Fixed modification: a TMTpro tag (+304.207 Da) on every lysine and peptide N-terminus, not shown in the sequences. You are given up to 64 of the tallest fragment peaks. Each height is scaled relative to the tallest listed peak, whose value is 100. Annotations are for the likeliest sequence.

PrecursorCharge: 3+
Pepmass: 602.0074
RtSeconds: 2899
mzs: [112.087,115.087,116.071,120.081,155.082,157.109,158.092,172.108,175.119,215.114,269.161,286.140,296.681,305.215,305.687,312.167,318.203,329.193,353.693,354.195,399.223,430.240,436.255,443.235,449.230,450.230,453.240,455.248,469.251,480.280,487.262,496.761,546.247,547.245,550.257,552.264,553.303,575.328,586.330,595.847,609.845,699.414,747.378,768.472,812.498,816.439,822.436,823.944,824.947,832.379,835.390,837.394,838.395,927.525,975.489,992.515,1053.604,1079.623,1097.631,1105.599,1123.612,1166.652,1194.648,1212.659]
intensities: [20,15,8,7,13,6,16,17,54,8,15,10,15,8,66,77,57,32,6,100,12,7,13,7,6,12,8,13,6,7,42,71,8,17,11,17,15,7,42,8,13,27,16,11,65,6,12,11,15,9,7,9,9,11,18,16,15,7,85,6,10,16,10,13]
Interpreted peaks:
mz,ion
112.087,imm(R-NH3)
155.082,int PG
157.109,y1-H2O
158.092,y1-NH3
175.119,y1
215.114,y2-NH3
286.140,int N[Deamidated]GI
296.681,b2 2+
305.215,tag ion
312.167,y3-NH3
329.193,y3
354.195,b3 2+
399.223,int GIDI
430.240,y4
436.255,b1
469.251,y5-H2O
487.262,y5
496.761,b6 2+
553.303,b7 2+
575.328,b2-NH3
586.330,y6
609.845,b8 2+
699.414,y7
747.378,b4-NH3
812.498,y8
927.525,y9
975.489,b6-NH3
992.515,b6
1079.623,y11-H2O
1097.631,y11
1105.599,b7
1194.648,y12-H2O
1212.659,y12
Interpretation: MRN[Deamidated]GIDILVGTPGR (0.99)
Modified residues: deamidation on N3
Molecular formula: C71[13C]7H135N21[15N]2O23S
Precursor error: +0.3 ppm
Explained intensity: 67%
Cleavages seen: 11 of 13
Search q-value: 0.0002
From protein: Nucleolar RNA helicase 2 (DDX21, Q9NR30)
Residues: 305-318
Protein's organism: Homo sapiens
Measured neutral mass: 1803.000 Da

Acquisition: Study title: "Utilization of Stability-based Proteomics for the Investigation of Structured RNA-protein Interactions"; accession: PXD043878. Source species: Homo sapiens. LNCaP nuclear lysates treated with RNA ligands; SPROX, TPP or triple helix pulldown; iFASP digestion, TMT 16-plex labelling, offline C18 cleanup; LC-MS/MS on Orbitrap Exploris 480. Sample conditions: strain: LNCaP; material: nuclear lysate. The protein sample was treated with trypsin for digestion. Instrument and fragmentation method: Orbitrap Exploris 480, HCD.